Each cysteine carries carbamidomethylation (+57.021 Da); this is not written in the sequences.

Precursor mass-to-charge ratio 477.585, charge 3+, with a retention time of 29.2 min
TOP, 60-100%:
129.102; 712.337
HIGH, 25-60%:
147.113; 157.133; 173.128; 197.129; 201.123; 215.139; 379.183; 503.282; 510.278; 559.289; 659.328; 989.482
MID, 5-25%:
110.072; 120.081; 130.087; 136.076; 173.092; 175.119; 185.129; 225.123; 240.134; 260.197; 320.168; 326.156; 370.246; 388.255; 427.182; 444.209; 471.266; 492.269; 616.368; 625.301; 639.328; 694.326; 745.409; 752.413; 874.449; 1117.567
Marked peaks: 147.113 (y1 +K) | 260.197 (y2 +L) | 388.255 (y3 +Q) | 503.282 (y4 +D) | 616.368 (y5 +I) | 745.409 (y6 +E) | 874.449 (y7 +E) | 989.482 (y8 +D) | 1117.567 (y9 +K) | 559.289 (y9(2+)) | 659.328 (y11(2+) +AE) | 185.129 (b2 +IA) | 129.102 (y1-H2O) | 130.087 (y1-NH3) | 370.246 (y3-H2O) | 157.133 (a2) | 444.209 (internal-AEKD)
First choice: IAEKDEEIDQLK
Estimated confidence: 0.99
Modified residues: none; Formula: C61H103N15O24; Calculated monoisotopic mass: 1429.7300 Da; Explained intensity: 47%; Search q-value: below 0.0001; Precursor neutral mass: 1429.733 Da; Order not shown by the fragments: none

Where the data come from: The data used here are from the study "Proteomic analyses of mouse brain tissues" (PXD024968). Source organism: Mus musculus. Digestion was done with trypsin. Which instrument and fragmentation? Q Exactive HF and HCD.